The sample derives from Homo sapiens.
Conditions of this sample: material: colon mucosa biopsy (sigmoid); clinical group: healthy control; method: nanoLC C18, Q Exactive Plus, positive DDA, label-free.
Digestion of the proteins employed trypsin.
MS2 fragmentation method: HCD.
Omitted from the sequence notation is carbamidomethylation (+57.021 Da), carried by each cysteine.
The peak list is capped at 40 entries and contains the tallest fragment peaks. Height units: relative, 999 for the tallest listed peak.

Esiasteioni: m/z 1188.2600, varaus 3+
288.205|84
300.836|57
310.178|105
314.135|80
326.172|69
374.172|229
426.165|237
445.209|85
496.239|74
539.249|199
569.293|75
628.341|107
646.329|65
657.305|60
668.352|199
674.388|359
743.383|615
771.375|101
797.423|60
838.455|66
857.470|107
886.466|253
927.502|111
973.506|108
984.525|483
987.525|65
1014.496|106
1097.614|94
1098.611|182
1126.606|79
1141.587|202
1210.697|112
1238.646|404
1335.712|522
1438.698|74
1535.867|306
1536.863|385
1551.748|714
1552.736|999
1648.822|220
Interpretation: QVVSVVQ(deam)DEEVGLPFEASPESPPPASPDGVTEIR
P(correct): 45%
Lower-ranked matches: QVVSVVQDEEVGLPFEASPESPPPASPDGVTEIR isolated at M+1 (35%); Q(deam)VVSVVQDEEVGLPFEASPESPPPASPDGVTEIR (10%)
Protein match: Protein Niban 2 (NIBAN2, Q96TA1)
Organism: Homo sapiens
Peak annotations, taking the likeliest candidate: 288.21 y_2; 310.18 b_3-NH3; 314.14 internal SPE; 374.17 internal PFE; 445.21 internal PFEA; 668.35 y_13^2+; 674.39 y_6; 886.47 y_8; 973.51 y_9; 1141.59 y_11; 1238.65 y_12; 1335.71 y_13; 1648.82 y_16